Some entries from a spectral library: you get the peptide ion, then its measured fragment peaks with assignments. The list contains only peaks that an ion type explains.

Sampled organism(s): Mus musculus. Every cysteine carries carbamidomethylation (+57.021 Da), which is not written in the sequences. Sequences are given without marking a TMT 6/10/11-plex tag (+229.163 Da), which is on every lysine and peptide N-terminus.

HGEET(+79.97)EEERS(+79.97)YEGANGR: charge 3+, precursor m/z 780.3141
(110.072,22%) imm H
(112.087,15%) imm R-NH3
(136.076,6%) imm Y
(158.093,21%) y1-NH3
(175.120,27%) y1
(184.119,7%) b1 2+
(215.115,8%) y2-NH3
(230.171,100%) intact tag
(232.141,13%) y2
(329.157,13%) y3-NH3
(339.235,22%) a1
(346.184,7%) y3
(367.230,32%) b1
(383.191,10%) b5-H3PO4 2+
(417.221,7%) y4
(424.252,11%) b2
(447.712,7%) b6-H3PO4 2+
(474.243,55%) y5
(496.240,7%) y9-H3PO4 2+
(525.300,11%) a3
(553.295,25%) b3
(560.761,16%) y10-H3PO4 2+
(585.276,8%) y6-H2O
(603.286,17%) y6
(625.284,7%) y11-H3PO4 2+
(654.344,7%) a4
(682.340,13%) b4
(689.810,8%) y12-H3PO4 2+
(765.376,17%) b5-H3PO4
(766.346,24%) y7
(835.372,35%) y8-H3PO4
(894.418,13%) b6-H3PO4
(1023.461,12%) b7-H3PO4
Confidence: very strong

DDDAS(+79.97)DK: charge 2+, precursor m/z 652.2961
(230.171,100%) intact tag
(345.198,12%) b1
(376.277,59%) y1
(460.225,21%) b2
(491.304,7%) y2
(560.331,4%) y3-H3PO4
(575.252,38%) b3
(603.307,53%) precursor-H3PO4 2+
(631.363,19%) y4-H3PO4
(646.290,6%) b4
(715.312,4%) b5-H3PO4
(746.390,9%) y5-H3PO4
(830.339,19%) b6-H3PO4
(861.417,6%) y6-H3PO4
Confidence: very strong